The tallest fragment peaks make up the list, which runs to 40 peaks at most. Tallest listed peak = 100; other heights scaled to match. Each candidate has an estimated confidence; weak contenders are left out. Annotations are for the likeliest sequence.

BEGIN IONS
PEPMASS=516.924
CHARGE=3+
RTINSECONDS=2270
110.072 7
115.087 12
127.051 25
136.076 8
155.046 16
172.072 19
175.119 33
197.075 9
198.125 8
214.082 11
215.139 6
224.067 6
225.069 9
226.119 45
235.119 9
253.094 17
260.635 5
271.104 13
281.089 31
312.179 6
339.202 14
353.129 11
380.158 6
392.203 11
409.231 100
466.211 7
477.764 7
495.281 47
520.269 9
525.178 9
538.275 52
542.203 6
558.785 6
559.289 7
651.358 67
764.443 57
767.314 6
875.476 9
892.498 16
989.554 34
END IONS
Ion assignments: 110.072 imm. H, 175.119 y1, 198.125 PQ-CO internal, 214.082 b2, 226.119 PQ internal, 235.119 PH internal, 260.635 y4-H2O²⁺, 312.179 y2, 339.202 PQL internal, 392.203 y3-NH3, 409.231 y3, 495.281 y8²⁺, 538.275 y4, 542.203 b5-H2O, 651.358 y5, 764.443 y6, 767.314 b7-H2O, 875.476 y7-NH3, 892.498 y7, 989.554 y8
Best hit: (+42.01)-NGSVC(+57.02)PQLLEPHR [99%]
Mods: acetylation on the N-terminus and carbamidomethylation on C5 | Explained intensity: 70% | Backbone bonds with an ion: 9 of 12 | Organism: Homo sapiens | Measured neutral mass: 1547.750 Da | Order not shown by the fragments: N1-G2, S3-C5

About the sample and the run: The origin of the sample is Homo sapiens. Peptides were fragmented with HCD.